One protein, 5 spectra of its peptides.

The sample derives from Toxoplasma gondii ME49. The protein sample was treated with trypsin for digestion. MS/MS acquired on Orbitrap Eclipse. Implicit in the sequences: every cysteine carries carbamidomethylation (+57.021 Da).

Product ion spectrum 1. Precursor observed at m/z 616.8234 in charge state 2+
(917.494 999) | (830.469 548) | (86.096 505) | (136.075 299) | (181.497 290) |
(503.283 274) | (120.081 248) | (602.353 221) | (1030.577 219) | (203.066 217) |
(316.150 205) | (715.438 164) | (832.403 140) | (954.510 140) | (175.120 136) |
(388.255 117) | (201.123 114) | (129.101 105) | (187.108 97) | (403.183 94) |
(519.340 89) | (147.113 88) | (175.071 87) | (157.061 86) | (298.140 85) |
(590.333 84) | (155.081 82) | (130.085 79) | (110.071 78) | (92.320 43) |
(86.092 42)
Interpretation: SDLSDLVDQLK (prob. 99%)
Explained peaks: 86.096: L/I immonium, 129.101: y1-H2O, 130.085: y1-NH3, 147.113: y1, 175.071: a2, 201.123: int. LS, 203.066: b2, 298.140: b3-H2O, 316.150: b3, 388.255: y3, 403.183: b4, 503.283: y4, 602.353: y5, 715.438: y6, 830.469: y7, 917.494: y8, 1030.577: y9

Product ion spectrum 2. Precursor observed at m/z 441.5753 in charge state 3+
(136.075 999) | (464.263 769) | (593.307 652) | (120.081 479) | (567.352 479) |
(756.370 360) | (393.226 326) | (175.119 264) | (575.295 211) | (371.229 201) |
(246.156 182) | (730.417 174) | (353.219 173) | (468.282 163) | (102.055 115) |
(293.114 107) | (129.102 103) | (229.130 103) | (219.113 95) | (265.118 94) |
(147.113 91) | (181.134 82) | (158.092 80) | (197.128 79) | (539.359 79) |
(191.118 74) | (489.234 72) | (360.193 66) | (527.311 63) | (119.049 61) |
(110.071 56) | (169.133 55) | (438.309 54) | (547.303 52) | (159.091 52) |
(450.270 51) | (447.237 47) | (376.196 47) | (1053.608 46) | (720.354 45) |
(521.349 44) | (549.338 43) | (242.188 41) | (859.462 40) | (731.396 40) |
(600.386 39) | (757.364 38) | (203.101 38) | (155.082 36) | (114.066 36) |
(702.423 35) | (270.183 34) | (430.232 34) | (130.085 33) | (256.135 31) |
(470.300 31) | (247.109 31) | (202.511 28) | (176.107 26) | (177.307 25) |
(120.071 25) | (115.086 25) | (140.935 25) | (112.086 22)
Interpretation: KLEPVYEAFAR (prob. 99%)
Explained peaks: 102.055: E immonium, 112.086: R-NH3 immonium, 120.081: F immonium, 136.075: Y immonium, 158.092: y1-NH3, 169.133: int. PV-CO, 175.119: y1, 191.118: int. AF-CO, 197.128: int. PV, 219.113: int. AF, 229.130: y2-NH3, 242.188: b2, 246.156: y2, 265.118: int. YE-CO, 293.114: int. YE, 353.219: b3-H2O, 360.193: int. PVY, 371.229: b3, 376.196: y3-NH3, 393.226: y3, 430.232: b7^2+, 447.237: y4-NH3, 450.270: b4-H2O, 464.263: y4, 468.282: b4, 489.234: int. EPVY, 539.359: a5, 549.338: b5-H2O, 567.352: b5, 575.295: y5-H2O, 593.307: y5, 702.423: a6, 730.417: b6, 756.370: y6, 859.462: b7

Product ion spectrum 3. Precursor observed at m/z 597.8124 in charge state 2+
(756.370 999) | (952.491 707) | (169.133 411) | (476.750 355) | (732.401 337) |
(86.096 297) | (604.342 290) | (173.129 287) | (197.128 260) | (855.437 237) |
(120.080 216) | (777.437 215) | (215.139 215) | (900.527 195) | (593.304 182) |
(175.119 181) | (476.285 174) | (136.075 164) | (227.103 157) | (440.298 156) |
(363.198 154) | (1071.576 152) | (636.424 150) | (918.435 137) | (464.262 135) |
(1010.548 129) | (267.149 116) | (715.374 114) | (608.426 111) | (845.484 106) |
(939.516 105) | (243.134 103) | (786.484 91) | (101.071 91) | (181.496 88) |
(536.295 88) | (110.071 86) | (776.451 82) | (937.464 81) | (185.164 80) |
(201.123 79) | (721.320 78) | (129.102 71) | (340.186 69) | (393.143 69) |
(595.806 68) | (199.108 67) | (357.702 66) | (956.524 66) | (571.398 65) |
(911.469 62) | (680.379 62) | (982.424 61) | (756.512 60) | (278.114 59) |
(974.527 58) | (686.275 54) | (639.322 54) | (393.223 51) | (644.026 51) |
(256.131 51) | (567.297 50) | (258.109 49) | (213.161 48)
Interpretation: LEPVYEAFAR (prob. 99%)
Explained peaks: 86.096: L/I immonium, 120.080: F immonium, 136.075: Y immonium, 169.133: int. PV-CO, 175.119: y1, 197.128: int. PV, 199.108: int. EP-CO, 215.139: a2, 227.103: int. EP, 243.134: b2, 340.186: b3, 393.223: y3, 464.262: y4, 476.750: y8^2+, 593.304: y5, 756.370: y6, 855.437: y7, 952.491: y8
Probable second peptide in the scan: YNDQSLPEIQQLSTR, charge 3, m/z 597.97; its peaks: 278.114: b2, 363.198: y3, 393.143: b3, 476.285: y4, 604.342: y5, 721.320: b6, 732.401: y6, 845.484: y7, 974.527: y8, 1071.576: y9

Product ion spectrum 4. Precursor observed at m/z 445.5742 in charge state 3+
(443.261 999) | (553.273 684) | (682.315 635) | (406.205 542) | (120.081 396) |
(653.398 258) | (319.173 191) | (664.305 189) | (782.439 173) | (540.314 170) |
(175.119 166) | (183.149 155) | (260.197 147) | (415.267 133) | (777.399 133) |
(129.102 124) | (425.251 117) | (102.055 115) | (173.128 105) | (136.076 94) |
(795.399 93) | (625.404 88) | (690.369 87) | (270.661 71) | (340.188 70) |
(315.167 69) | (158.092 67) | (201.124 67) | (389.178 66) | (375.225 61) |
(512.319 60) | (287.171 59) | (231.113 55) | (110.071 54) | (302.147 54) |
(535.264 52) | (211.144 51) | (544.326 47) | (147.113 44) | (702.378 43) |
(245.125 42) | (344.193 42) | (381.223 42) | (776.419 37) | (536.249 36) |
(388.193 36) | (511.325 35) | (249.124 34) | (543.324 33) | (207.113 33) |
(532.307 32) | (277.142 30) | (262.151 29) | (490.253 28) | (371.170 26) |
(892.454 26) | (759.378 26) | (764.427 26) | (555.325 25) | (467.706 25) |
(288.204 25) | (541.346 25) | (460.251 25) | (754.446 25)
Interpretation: KGTGVPIEFSGSR (prob. 99%)
Explained peaks: 102.055: E immonium, 120.081: F immonium, 158.092: y1-NH3, 175.119: y1, 183.149: int. PI-CO, 211.144: int. PI, 245.125: y2-NH3, 262.151: y2, 270.661: b6^2+, 277.142: y5^2+, 287.171: b3, 302.147: y3-NH3, 315.167: int. GTGV, 319.173: y3, 340.188: int. PIE, 344.193: b4, 388.193: y4-H2O, 389.178: y4-NH3, 406.205: y4, 415.267: a5, 425.251: b5-H2O, 443.261: b5, 512.319: a6, 535.264: y5-H2O, 536.249: y5-NH3, 540.314: b6, 553.273: y5, 625.404: a7, 653.398: b7, 664.305: y6-H2O, 682.315: y6, 754.446: a8, 764.427: b8-H2O, 782.439: b8, 795.399: y7, 892.454: y8

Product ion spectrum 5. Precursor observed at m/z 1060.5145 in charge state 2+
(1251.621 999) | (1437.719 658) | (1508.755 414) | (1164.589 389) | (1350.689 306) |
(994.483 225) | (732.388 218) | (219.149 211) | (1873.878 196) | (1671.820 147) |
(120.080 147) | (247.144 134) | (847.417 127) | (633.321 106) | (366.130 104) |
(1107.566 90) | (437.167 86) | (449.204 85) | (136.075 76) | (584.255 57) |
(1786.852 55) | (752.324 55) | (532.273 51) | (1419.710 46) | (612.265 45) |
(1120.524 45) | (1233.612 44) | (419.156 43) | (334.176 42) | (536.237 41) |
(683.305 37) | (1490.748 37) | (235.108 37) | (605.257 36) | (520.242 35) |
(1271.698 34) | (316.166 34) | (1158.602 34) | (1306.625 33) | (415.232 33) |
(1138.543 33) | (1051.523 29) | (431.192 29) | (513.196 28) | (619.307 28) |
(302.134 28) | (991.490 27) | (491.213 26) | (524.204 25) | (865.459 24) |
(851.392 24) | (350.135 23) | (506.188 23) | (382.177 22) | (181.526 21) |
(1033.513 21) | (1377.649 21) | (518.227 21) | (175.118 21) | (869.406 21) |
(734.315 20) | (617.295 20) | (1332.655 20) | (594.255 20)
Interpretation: FVSDYASVSGLFDVTRDEL (prob. 99%)
Explained peaks: 120.080: F immonium, 136.075: Y immonium, 219.149: a2, 235.108: int. YA, 247.144: b2, 302.134: int. VSD, 316.166: b3-H2O, 334.176: b3, 350.135: int. DYA, 366.130: int. SDY, 431.192: b4-H2O, 437.167: int. SDYA, 449.204: b4, 532.273: y4, 594.255: b5-H2O, 612.265: b5, 633.321: y5, 683.305: b6, 732.388: y6, 752.324: b7-H2O, 847.417: y7, 851.392: b8-H2O, 869.406: b8, 994.483: y8, 1107.566: y9, 1164.589: y10, 1233.612: y11-H2O, 1251.621: y11, 1350.689: y12, 1419.710: y13-H2O, 1437.719: y13, 1490.748: y14-H2O, 1508.755: y14, 1671.820: y15, 1786.852: y16, 1873.878: y17

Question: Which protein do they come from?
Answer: protein disulfide-isomerase (TGME49_238040, S8GGD3).

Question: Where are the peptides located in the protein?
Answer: SDLSDLVDQLK (473-483), KLEPVYEAFAR (1010-1020), LEPVYEAFAR (1011-1020), KGTGVPIEFSGSR (1340-1352), FVSDYASVSGLFDVTRDEL (1360-1378).

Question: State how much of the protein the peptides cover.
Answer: Of 1378 residues, they cover 54 (4%).